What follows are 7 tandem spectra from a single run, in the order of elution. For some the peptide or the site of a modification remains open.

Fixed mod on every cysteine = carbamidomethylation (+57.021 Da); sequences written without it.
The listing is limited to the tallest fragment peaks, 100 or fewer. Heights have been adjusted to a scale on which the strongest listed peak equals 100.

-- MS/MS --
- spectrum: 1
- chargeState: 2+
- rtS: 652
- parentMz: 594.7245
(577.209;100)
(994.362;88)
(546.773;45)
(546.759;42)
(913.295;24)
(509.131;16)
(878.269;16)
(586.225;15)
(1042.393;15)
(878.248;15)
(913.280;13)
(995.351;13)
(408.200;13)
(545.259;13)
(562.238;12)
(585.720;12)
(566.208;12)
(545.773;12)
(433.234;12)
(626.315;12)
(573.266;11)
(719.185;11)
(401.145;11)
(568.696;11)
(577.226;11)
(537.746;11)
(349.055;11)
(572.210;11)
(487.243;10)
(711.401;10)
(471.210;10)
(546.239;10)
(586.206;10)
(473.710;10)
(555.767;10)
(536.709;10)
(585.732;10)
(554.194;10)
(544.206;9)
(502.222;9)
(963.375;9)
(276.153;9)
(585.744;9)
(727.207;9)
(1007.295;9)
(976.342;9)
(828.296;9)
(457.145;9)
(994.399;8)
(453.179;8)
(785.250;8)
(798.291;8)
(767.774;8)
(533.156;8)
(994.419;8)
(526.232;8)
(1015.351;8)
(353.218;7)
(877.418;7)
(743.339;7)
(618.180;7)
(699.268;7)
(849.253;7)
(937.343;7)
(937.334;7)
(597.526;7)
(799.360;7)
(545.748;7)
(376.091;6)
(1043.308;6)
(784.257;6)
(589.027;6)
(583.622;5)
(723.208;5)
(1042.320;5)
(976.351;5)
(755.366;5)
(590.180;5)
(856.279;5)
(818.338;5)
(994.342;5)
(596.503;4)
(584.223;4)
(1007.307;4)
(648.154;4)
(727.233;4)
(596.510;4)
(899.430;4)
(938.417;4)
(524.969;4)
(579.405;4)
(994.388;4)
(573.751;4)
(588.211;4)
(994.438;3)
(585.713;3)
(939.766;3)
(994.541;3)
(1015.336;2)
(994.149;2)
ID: GHGTY[Phospho]MGEEK
Estimated confidence: confident
Monoisotopic mass: 1187.4318 Da
Matched intensity: 18%
Fragment ions: y2 276.153, b8(2+) 457.145, y9(2+) 566.208, precursor-H2O(2+) 585.720, precursor-NH3(2+) 586.206, b6 727.233, b7 784.257, b8 913.295, y7 937.334, y8-H2O 976.351, y8 994.362, b9 1042.320

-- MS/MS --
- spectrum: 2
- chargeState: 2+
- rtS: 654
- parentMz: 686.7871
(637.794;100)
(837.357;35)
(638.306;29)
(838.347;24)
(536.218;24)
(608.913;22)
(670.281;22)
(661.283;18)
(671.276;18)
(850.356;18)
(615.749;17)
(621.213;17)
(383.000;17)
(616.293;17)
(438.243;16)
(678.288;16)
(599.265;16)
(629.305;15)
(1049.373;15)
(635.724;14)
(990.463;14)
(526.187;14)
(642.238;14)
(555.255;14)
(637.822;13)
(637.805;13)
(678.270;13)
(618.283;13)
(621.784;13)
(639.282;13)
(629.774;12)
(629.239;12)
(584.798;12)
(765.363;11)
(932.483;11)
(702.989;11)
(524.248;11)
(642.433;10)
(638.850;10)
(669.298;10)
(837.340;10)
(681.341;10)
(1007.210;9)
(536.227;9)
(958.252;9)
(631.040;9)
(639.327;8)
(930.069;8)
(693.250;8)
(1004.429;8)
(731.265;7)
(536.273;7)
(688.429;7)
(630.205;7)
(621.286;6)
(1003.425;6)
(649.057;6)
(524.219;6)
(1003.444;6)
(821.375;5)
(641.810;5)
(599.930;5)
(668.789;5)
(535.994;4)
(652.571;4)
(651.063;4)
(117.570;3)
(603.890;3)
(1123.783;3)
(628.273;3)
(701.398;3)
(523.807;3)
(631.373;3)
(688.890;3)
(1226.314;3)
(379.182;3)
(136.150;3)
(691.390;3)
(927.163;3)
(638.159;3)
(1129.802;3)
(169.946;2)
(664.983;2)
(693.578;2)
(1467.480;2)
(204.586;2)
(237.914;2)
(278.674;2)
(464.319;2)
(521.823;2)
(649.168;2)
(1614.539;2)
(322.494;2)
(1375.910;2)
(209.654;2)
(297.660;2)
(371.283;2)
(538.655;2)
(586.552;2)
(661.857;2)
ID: DRHDTPDPS[Phospho]PR
Estimated confidence: fairly confident
Monoisotopic mass: 1371.5569 Da
Matched intensity: 21%
Fragment ions: y4-H3PO4 438.243, b4 524.219, y4 536.227, precursor-H3PO4(2+) 637.794, precursor-NH3(2+) 678.270, y6-NH3 731.265, b7 837.357, b9-H3PO4 1003.425, y9-H3PO4 1003.444, b9-H3PO4 isotope 1004.429

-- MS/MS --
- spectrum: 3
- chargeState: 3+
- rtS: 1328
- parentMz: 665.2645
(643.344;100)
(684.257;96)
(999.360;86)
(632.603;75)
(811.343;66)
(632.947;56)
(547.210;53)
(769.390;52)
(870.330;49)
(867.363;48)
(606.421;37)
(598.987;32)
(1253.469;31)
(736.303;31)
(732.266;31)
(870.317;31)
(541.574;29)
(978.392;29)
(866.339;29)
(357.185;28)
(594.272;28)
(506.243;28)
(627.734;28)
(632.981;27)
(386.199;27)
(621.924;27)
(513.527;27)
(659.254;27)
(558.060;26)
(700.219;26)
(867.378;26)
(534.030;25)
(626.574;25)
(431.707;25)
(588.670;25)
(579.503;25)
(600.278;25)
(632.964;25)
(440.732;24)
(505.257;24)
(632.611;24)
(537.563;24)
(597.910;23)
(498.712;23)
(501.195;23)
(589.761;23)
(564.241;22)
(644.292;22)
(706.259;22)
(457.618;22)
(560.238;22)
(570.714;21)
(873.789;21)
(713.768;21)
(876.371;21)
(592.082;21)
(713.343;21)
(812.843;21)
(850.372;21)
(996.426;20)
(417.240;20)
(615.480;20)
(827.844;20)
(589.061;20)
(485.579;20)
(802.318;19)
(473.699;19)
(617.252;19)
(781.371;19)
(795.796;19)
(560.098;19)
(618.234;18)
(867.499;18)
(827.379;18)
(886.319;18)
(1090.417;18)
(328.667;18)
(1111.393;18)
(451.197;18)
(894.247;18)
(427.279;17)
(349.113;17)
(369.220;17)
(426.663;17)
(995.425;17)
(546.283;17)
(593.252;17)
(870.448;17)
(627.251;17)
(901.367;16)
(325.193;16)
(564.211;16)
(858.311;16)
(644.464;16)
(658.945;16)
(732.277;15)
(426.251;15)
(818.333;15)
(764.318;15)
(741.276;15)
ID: RSS[Phospho]LCGEEQGS[Phospho]PEELR
Estimated confidence: tentative
Also possible: RS[Phospho]SLCGEEQGS[Phospho]PEELR [tentative]
Fragment ions, assuming the first: y3 417.240, b4-H3PO4 426.251, b7-H2O(2+) 426.663, b8-H3PO4(2+) 451.197, y4 546.283, b9(2+) 564.211, y10(2+) 627.251, precursor-H3PO4(3+) 632.603, y5 643.344, precursor-H2O(3+) 659.254, b5 684.257, b6 741.276, y7-H3PO4 769.390, y7 867.363, b7 870.317, b8-H3PO4 901.367, y8-NH3 978.392, y8 995.425, y8 isotope 996.426, b8 999.360, b11-H3PO4 1253.469

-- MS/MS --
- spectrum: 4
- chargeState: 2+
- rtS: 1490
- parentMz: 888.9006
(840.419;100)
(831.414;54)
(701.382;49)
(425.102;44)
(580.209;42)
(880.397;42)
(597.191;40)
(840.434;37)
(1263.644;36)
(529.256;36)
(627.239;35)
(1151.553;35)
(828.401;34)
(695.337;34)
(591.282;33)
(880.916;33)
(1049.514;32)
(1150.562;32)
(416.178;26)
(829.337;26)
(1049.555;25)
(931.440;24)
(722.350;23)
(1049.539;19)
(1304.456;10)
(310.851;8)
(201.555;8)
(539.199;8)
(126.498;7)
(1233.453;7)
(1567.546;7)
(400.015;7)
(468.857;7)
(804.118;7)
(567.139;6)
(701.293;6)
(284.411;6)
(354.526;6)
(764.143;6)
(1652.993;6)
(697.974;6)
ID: S[Phospho]SSTALTTNVTEQTEK
Estimated confidence: leaning
Also possible: SS[Phospho]STALTTNVTEQTEK [doubtful]
Fragment ions, assuming the first: b5-H3PO4 416.178, b6 627.239, b8 829.337, y8-NH3 931.440, y9 1049.514, y10 1150.562, y11 1263.644

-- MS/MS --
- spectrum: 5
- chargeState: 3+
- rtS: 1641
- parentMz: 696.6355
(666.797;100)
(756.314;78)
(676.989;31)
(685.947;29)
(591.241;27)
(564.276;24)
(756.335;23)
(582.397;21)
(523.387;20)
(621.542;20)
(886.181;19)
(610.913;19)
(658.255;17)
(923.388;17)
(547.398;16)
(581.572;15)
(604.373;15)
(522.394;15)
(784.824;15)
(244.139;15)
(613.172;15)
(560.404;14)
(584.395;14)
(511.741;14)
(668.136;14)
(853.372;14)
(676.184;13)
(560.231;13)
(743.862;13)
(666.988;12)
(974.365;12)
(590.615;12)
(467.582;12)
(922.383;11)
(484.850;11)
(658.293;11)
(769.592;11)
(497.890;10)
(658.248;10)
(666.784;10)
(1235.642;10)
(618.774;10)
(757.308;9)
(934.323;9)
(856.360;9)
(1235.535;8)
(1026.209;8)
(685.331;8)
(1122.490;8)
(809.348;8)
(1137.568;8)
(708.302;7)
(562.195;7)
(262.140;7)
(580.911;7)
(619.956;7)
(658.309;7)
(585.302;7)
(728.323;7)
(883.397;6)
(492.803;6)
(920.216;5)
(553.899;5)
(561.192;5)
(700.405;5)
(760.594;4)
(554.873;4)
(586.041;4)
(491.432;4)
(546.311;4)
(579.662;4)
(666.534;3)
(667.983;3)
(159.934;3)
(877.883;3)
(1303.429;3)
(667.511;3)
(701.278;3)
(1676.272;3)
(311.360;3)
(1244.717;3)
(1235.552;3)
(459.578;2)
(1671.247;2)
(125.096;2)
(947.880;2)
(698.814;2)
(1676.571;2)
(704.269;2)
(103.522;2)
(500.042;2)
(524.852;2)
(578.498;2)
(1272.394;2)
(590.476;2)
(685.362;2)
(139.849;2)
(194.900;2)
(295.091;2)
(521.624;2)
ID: HCFDPVPPAGNSS[Phospho]PTEAPK
Estimated confidence: tentative
Fragment ions: y13(2+) 666.797, a6 728.323, b6 756.314, y7 809.348, b7 853.372, y12-H3PO4 1137.568, y12 1235.535

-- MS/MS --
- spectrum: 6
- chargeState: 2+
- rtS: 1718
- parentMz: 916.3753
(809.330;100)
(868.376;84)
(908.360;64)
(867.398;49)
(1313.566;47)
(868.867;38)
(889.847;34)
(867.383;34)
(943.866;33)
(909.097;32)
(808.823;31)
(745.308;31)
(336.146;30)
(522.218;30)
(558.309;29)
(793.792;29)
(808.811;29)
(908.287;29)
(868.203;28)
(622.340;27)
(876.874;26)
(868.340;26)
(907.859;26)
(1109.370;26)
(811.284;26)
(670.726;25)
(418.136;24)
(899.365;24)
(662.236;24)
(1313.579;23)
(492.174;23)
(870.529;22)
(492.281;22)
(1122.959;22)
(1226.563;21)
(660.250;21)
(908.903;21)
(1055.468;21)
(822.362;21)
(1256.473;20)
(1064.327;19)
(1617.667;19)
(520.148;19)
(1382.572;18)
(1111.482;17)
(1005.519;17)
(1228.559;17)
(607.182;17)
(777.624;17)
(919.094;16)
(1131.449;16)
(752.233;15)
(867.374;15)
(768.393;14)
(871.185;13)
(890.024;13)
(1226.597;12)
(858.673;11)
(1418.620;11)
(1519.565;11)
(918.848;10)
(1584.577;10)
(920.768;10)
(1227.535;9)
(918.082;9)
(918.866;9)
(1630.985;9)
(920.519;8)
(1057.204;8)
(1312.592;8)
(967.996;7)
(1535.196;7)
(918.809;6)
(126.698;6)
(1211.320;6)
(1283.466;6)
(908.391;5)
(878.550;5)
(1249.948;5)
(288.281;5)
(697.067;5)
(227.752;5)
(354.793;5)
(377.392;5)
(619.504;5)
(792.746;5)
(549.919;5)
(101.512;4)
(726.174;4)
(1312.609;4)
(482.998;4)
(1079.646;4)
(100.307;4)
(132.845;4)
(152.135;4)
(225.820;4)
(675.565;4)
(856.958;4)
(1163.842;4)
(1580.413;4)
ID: S[Phospho]QHSSGNGNDFEMITK
Estimated confidence: tentative
Also possible: SQHS[Phospho]SGNGNDFEMITK [doubtful]
Fragment ions, assuming the first: b8(2+) 418.136, y4 492.281, b4 520.148, b5 607.182, b12(2+) 670.726, y6 768.393, precursor-H3PO4(2+) 867.383, precursor-NH3(2+) 907.859, b10 1064.327, y12 1312.592, y13-NH3 1382.572, b14 1584.577

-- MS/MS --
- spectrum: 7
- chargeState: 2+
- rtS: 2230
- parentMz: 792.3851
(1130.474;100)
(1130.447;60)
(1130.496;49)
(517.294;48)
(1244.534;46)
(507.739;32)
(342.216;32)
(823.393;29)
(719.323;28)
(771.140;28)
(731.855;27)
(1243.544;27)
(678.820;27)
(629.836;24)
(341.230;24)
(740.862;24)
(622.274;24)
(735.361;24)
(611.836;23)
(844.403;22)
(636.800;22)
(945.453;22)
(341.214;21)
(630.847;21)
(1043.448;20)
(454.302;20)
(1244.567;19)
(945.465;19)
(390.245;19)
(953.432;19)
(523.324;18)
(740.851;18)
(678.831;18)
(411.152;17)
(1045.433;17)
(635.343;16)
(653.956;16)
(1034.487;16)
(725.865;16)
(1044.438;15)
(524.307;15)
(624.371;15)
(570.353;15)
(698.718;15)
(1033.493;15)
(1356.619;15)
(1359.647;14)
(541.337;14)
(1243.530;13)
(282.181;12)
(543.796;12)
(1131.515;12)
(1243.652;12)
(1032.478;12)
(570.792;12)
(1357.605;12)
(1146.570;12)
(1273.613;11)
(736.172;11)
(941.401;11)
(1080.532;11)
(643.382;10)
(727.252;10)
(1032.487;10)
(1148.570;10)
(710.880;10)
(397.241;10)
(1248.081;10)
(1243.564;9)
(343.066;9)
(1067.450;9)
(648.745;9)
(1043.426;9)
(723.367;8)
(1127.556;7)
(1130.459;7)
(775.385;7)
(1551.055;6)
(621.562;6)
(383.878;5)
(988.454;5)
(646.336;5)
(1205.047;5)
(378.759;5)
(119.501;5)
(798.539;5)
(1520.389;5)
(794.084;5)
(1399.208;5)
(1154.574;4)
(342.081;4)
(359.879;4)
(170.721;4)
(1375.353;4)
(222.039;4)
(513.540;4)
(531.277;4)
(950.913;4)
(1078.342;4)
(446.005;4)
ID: NLLLSTS[Phospho]EEQIEK
Estimated confidence: fairly confident
Also possible: NLLLST[Phospho]SEEQIEK [doubtful]
Monoisotopic mass: 1582.7491 Da
Matched intensity: 24%
Fragment ions, assuming the first: b3 341.214, b4 454.302, y4 517.294, b5-H2O 523.324, b5-NH3 524.307, b5 541.337, y10(2+) 622.274, b6-H2O 624.371, y11-H3PO4(2+) 629.836, y5 646.336, y11(2+) 678.820, y12(2+) 735.361, y6 775.385, y7-H3PO4 844.403, y8-H3PO4 945.453, y9-H3PO4 1032.487, y8 1043.426, b9 1067.450, y9 1130.459, y10 1243.544, y11 1356.619

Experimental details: The sample was sourced from Homo sapiens. HEK293T cells expressing GFP-fused SRC kinase domain variants were compared with GFP-only control cells. Phosphopeptides were enriched and analysed by phosphoproteomics to study the effects of the variants. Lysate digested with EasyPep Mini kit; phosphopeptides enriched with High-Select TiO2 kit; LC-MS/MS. Digestion was done with trypsin.